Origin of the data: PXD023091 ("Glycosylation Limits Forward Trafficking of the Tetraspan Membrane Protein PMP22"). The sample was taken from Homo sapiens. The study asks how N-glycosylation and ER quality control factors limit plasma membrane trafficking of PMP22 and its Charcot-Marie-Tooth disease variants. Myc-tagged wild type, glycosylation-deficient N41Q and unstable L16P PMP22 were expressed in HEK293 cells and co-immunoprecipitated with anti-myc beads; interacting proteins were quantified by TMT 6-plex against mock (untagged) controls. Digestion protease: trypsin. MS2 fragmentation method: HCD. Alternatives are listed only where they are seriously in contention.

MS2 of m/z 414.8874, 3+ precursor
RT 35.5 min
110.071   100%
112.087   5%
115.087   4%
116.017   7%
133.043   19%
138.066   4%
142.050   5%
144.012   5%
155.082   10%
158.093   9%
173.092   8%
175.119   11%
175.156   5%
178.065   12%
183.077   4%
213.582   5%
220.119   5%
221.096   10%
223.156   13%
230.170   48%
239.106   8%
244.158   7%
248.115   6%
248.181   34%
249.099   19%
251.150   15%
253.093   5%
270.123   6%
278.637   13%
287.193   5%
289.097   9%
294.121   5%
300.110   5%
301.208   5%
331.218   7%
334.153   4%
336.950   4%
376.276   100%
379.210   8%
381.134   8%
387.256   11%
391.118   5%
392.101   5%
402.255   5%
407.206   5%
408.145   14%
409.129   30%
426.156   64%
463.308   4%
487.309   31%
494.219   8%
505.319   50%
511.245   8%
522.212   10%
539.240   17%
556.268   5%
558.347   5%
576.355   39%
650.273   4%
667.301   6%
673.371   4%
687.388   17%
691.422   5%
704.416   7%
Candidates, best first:
  C[+57.0215]QHLQAEK[+229.1629], probability 0.99
Mods: carbamidomethylation on C1 and a TMT 6/10/11-plex tag on K8; Theoretical neutral mass: 1241.6389 Da; Share of listed intensity explained: 69%; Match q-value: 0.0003; Protein's organism: Homo sapiens
Fragment annotation:
110.071   100% [imm H]
112.087   5% [n/a]
115.087   4% [n/a]
116.017   7% [n/a]
133.043   19% [a1]
138.066   4% [n/a]
142.050   5% [n/a]
144.012   5% [n/a]
155.082   10% [n/a]
158.093   9% [n/a]
173.092   8% [n/a]
175.119   11% [n/a]
175.156   5% [n/a]
178.065   12% [n/a]
183.077   4% [n/a]
213.582   5% [b3++]
220.119   5% [n/a]
221.096   10% [n/a]
223.156   13% [int. HL-CO]
230.170   48% [cleaved tag]
239.106   8% [n/a]
244.158   7% [y2-H2O++]
248.115   6% [n/a]
248.181   34% [n/a]
249.099   19% [n/a]
251.150   15% [int. HL]
253.093   5% [n/a]
270.123   6% [b4++]
278.637   13% [n/a]
287.193   5% [n/a]
289.097   9% [b2]
294.121   5% [n/a]
300.110   5% [n/a]
301.208   5% [n/a]
331.218   7% [n/a]
334.153   4% [b5++]
336.950   4% [n/a]
376.276   100% [y1]
379.210   8% [int. QHL]
381.134   8% [n/a]
387.256   11% [n/a]
391.118   5% [n/a]
392.101   5% [n/a]
402.255   5% [n/a]
407.206   5% [n/a]
408.145   14% [b3-H2O]
409.129   30% [b3-NH3]
426.156   64% [b3]
463.308   4% [n/a]
487.309   31% [y2-H2O]
494.219   8% [n/a]
505.319   50% [y2]
511.245   8% [a4]
522.212   10% [b4-NH3]
539.240   17% [b4]
556.268   5% [n/a]
558.347   5% [y3-H2O]
576.355   39% [y3]
650.273   4% [b5-NH3]
667.301   6% [b5]
673.371   4% [n/a]
687.388   17% [y4-NH3]
691.422   5% [n/a]
704.416   7% [y4]